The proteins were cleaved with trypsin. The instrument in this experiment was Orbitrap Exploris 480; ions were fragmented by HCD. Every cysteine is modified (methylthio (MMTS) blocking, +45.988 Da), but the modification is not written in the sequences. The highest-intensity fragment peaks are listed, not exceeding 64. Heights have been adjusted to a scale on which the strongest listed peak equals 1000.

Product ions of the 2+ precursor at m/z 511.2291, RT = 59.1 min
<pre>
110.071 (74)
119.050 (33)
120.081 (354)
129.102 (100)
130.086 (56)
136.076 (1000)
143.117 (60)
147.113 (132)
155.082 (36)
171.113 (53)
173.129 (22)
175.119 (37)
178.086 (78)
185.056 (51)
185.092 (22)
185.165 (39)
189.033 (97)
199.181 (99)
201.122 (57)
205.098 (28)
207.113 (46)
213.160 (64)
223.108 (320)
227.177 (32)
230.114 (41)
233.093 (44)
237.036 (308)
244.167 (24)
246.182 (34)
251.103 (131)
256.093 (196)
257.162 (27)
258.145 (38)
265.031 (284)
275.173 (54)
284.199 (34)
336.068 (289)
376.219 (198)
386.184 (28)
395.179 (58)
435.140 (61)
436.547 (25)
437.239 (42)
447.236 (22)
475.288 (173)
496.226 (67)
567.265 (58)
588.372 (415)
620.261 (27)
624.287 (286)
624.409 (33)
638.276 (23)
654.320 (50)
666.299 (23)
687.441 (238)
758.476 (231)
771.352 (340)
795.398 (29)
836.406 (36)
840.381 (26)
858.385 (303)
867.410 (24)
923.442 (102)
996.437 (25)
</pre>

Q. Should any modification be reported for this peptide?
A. No modifications to list.

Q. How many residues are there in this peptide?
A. 9 amino acid residues.

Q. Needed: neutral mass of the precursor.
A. The value is 1020.444 Da, the product of (m/z − 1.00728) and 2.

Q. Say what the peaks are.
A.
F immonium: 120.081
y1-H2O+: 129.102
y1-NH3+: 130.086
Y immonium: 136.076
y1+: 147.113
FG internal: 205.098
a2+: 223.108
GAT internal: 230.114
b2-H2O+: 233.093
y2+: 246.182
b2+: 251.103
y7++: 386.184
y3+: 395.179
y4+: 496.226
y5+: 567.265
y6+: 624.287
y7+: 771.352
y8-H2O+: 840.381
y8+: 858.385

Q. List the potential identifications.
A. YSFGATCVK
Probability correct: 99%
Looks chimeric with: DCAVIVTQK (2+, m/z 511.76): b2+ 265.031, y2+ 275.173, b3+ 336.068, y3+ 376.219, b4+ 435.140, y4+ 475.288, y5+ 588.372, y6+ 687.441, y7+ 758.476